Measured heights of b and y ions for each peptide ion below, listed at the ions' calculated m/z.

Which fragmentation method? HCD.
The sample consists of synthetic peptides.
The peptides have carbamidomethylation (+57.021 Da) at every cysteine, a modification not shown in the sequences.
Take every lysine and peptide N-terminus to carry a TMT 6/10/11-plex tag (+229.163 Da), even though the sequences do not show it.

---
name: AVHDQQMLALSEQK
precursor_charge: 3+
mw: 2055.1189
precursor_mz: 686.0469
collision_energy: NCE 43
peak_list:
- [269.17, 26, "b3(2+)"]
- [301.21, 19, "b1"]
- [326.68, 52, "b4(2+)"]
- [376.28, 29, "y1"]
- [390.71, 97, "b5(2+)"]
- [400.28, 45, "b2"]
- [454.74, 100, "b6(2+)"]
- [504.33, 18, "y2"]
- [520.26, 11, "b7(2+)"]
- [537.33, 16, "b3"]
- [633.38, 8, "y3"]
- [652.36, 27, "b4"]
- [720.41, 17, "y4"]
- [780.42, 9, "b5"]
- [833.49, 7, "y5"]
- [904.53, 6, "y6"]
- [908.48, 3, "b6"]
- [1017.61, 2, "y7"]
- [1039.52, 1, "b7"]

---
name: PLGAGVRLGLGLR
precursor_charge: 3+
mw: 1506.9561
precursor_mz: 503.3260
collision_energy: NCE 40
peak_list:
- [175.12, 100, "y1"]
- [288.20, 3, "y2"]
- [327.22, 2, "b1"]
- [345.22, 14, "y3"]
- [392.76, 3, "y7(2+)"]
- [440.31, 15, "b2"]
- [440.78, 18, "b7(2+)"]
- [442.30, 3, "y8(2+)"]
- [458.31, 9, "y4"]
- [470.81, 3, "y9(2+)"]
- [506.32, 5, "y10(2+)"]
- [515.33, 53, "y5"]
- [525.83, 19, "b9(2+)"]
- [534.84, 16, "y11(2+)"]
- [568.37, 42, "b4"]
- [582.38, 14, "b10(2+)"]
- [591.38, 13, "y12(2+)"]
- [610.89, 64, "b11(2+)"]
- [625.39, 71, "b5"]
- [628.41, 51, "y6"]
- [667.43, 32, "b12(2+)"]
- [724.46, 19, "b6"]
- [784.52, 2, "y7"]
- [940.61, 1, "y9"]
- [993.64, 1, "b8"]
- [1050.66, 2, "b9"]
- [1068.66, 2, "y11"]
- [1181.75, 2, "y12"]
- [1220.77, 3, "b11"]

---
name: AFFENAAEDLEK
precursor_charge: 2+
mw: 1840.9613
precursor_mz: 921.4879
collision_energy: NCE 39
peak_list:
- [301.21, 100, "b1"]
- [376.28, 79, "y1"]
- [448.28, 70, "b2"]
- [505.32, 27, "y2"]
- [595.34, 30, "b3"]
- [618.40, 55, "y3"]
- [724.39, 31, "b4"]
- [733.43, 19, "y4"]
- [838.43, 30, "b5"]
- [862.47, 13, "y5"]
- [909.47, 22, "b6"]
- [933.51, 16, "y6"]
- [980.50, 13, "b7"]
- [1004.55, 11, "y7"]
- [1109.55, 9, "b8"]
- [1118.59, 9, "y8"]
- [1224.57, 22, "b9"]
- [1247.63, 6, "y9"]
- [1337.66, 3, "b10"]
- [1394.70, 5, "y10"]
- [1466.70, 4, "b11"]
- [1541.77, 3, "y11"]

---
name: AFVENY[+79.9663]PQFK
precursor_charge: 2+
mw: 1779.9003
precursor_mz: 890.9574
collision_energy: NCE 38
peak_list:
- [301.21, 77, "b1"]
- [376.28, 63, "y1"]
- [448.28, 91, "b2"]
- [523.34, 43, "y2"]
- [547.34, 47, "b3"]
- [651.40, 6, "y3"]
- [676.39, 42, "b4"]
- [748.46, 100, "y4"]
- [790.43, 50, "b5"]
- [991.49, 8, "y5"]
- [1033.46, 29, "b6"]
- [1105.53, 9, "y6"]
- [1234.57, 2, "y7"]
- [1258.57, 5, "b8"]
- [1333.64, 5, "y8"]
- [1480.71, 4, "y9"]

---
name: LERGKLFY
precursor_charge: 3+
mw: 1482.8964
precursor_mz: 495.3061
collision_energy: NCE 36
peak_list:
- [182.08, 61, "y1"]
- [314.70, 28, "b3(2+)"]
- [329.15, 61, "y2"]
- [343.25, 56, "b1"]
- [472.30, 100, "b2"]
- [506.81, 56, "y6(2+)"]
- [571.33, 33, "y7(2+)"]
- [578.38, 17, "b6(2+)"]
- [685.42, 44, "b4"]
- [799.49, 11, "y4"]
- [856.51, 61, "y5"]

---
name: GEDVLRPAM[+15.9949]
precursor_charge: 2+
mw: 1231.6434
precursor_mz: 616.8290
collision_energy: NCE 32
peak_list:
- [166.05, 12, "y1"]
- [237.09, 5, "y2"]
- [287.19, 4, "b1"]
- [334.14, 28, "y3"]
- [409.22, 4, "y7(2+)"]
- [416.23, 10, "b2"]
- [450.26, 83, "b6(2+)"]
- [531.26, 100, "b3"]
- [534.31, 38, "b8(2+)"]
- [603.33, 6, "y5"]
- [630.33, 50, "b4"]
- [702.40, 27, "y6"]
- [743.41, 34, "b5"]
- [817.42, 8, "y7"]
- [899.51, 9, "b6"]

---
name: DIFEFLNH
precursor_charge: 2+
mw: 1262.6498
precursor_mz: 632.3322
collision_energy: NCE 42
peak_list:
- [156.08, 76, "y1"]
- [270.12, 16, "y2"]
- [345.20, 51, "b1"]
- [383.20, 1, "y3"]
- [458.28, 45, "b2"]
- [605.35, 42, "b3"]
- [734.39, 100, "b4"]
- [881.46, 31, "b5"]
- [994.54, 3, "b6"]
- [1108.59, 2, "b7"]

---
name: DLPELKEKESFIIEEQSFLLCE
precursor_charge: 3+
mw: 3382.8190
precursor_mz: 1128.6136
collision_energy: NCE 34
peak_list:
- [148.06, 2, "y1"]
- [308.09, 100, "y2"]
- [345.20, 36, "b1"]
- [421.18, 14, "y3"]
- [458.28, 21, "b2"]
- [534.26, 3, "y4"]
- [555.33, 2, "b3"]
- [577.86, 3, "b6(2+)"]
- [642.38, 6, "b7(2+)"]
- [681.33, 1, "y5"]
- [684.38, 7, "b4"]
- [797.46, 3, "b5"]
- [821.01, 4, "b8(2+)"]
- [885.53, 10, "b9(2+)"]
- [929.05, 7, "b10(2+)"]
- [1002.58, 16, "b11(2+)"]
- [1059.13, 24, "b12(2+)"]
- [1115.67, 16, "b13(2+)"]
- [1154.72, 2, "b6"]
- [1180.19, 17, "b14(2+)"]
- [1244.71, 15, "b15(2+)"]
- [1283.76, 2, "b7"]
- [1308.74, 10, "b16(2+)"]
- [1352.26, 8, "b17(2+)"]
- [1425.79, 5, "b18(2+)"]
- [1482.33, 4, "b19(2+)"]
- [1538.87, 2, "b20(2+)"]

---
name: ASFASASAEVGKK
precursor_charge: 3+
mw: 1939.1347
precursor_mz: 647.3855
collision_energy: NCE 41
peak_list:
- [301.21, 74, "b1"]
- [376.28, 100, "y1"]
- [388.24, 67, "b2"]
- [395.78, 21, "y3(2+)"]
- [445.32, 46, "y4(2+)"]
- [509.84, 12, "y5(2+)"]
- [535.31, 58, "b3"]
- [545.36, 11, "y6(2+)"]
- [588.87, 19, "y7(2+)"]
- [606.34, 86, "b4"]
- [624.39, 12, "y8(2+)"]
- [667.91, 25, "y9(2+)"]
- [693.38, 57, "b5"]
- [703.42, 17, "y10(2+)"]
- [764.41, 30, "b6"]
- [776.96, 9, "y11(2+)"]
- [790.56, 55, "y3"]
- [820.47, 17, "y12(2+)"]
- [851.45, 44, "b7"]
- [889.62, 24, "y4"]
- [922.48, 21, "b8"]
- [1018.67, 13, "y5"]
- [1051.53, 40, "b9"]
- [1089.70, 19, "y6"]
- [1150.59, 11, "b10"]
- [1176.74, 27, "y7"]
- [1334.80, 11, "y9"]
- [1405.84, 9, "y10"]

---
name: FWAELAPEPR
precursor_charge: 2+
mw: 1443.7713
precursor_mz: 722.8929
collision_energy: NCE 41
peak_list:
- [175.12, 37, "y1"]
- [272.17, 100, "y2"]
- [377.24, 36, "b1"]
- [498.27, 11, "y4"]
- [563.32, 20, "b2"]
- [569.30, 6, "y5"]
- [634.36, 20, "b3"]
- [682.39, 13, "y6"]
- [763.40, 52, "b4"]
- [811.43, 4, "y7"]
- [876.48, 22, "b5"]
- [882.47, 8, "y8"]
- [947.52, 13, "b6"]
- [1068.55, 9, "y9"]
- [1173.61, 1, "b8"]

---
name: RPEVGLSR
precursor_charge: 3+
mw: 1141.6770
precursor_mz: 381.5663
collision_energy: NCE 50
peak_list:
- [175.12, 100, "y1"]
- [188.12, 2, "y3(2+)"]
- [193.64, 10, "b1(2+)"]
- [242.17, 5, "b2(2+)"]
- [262.15, 28, "y2"]
- [306.69, 42, "b3(2+)"]
- [356.22, 3, "b4(2+)"]
- [375.24, 7, "y3"]
- [379.21, 5, "y7(2+)"]
- [384.73, 7, "b5(2+)"]
- [386.27, 7, "b1"]
- [432.26, 40, "y4"]
- [483.32, 5, "b2"]
- [531.32, 17, "y5"]
- [612.37, 8, "b3"]
- [660.37, 8, "y6"]
- [711.44, 1, "b4"]
- [757.42, 7, "y7"]
- [768.46, 2, "b5"]

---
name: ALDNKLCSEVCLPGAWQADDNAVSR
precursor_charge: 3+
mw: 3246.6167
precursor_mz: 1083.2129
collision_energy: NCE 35
peak_list:
- [175.12, 21, "y1"]
- [262.15, 11, "y2"]
- [301.21, 22, "b1"]
- [361.22, 6, "y3"]
- [414.29, 10, "b2"]
- [432.26, 9, "y4"]
- [500.81, 11, "b5(2+)"]
- [529.32, 45, "b3"]
- [546.30, 70, "y5"]
- [557.36, 12, "b6(2+)"]
- [637.37, 17, "b7(2+)"]
- [643.36, 6, "b4"]
- [661.33, 46, "y6"]
- [680.89, 11, "b8(2+)"]
- [693.82, 19, "y13(2+)"]
- [745.41, 85, "b9(2+)"]
- [776.35, 10, "y7"]
- [794.94, 43, "b10(2+)"]
- [847.39, 34, "y8"]
- [874.96, 92, "b11(2+)"]
- [931.50, 46, "b12(2+)"]
- [975.45, 22, "y9"]
- [1000.62, 7, "b5"]
- [1008.54, 9, "b14(2+)"]
- [1044.06, 7, "b15(2+)"]
- [1113.70, 4, "b6"]
- [1161.53, 27, "y10"]
- [1232.57, 15, "y11"]
- [1289.59, 17, "y12"]
- [1386.64, 100, "y13"]
- [1499.72, 9, "y14"]
- [1659.75, 6, "y15"]

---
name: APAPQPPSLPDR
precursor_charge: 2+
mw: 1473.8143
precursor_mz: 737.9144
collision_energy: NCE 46
peak_list:
- [175.12, 94, "y1"]
- [290.15, 3, "y2"]
- [301.21, 100, "b1"]
- [342.69, 4, "y6(2+)"]
- [387.20, 30, "y3"]
- [391.21, 5, "y7(2+)"]
- [398.26, 26, "b2"]
- [469.30, 65, "b3"]
- [500.28, 10, "y4"]
- [566.35, 3, "b4"]
- [587.31, 8, "y5"]
- [684.37, 20, "y6"]
- [694.41, 24, "b5"]
- [781.42, 39, "y7"]
- [909.48, 2, "y8"]
- [1006.53, 11, "y9"]
- [1077.57, 4, "y10"]
- [1174.62, 13, "y11"]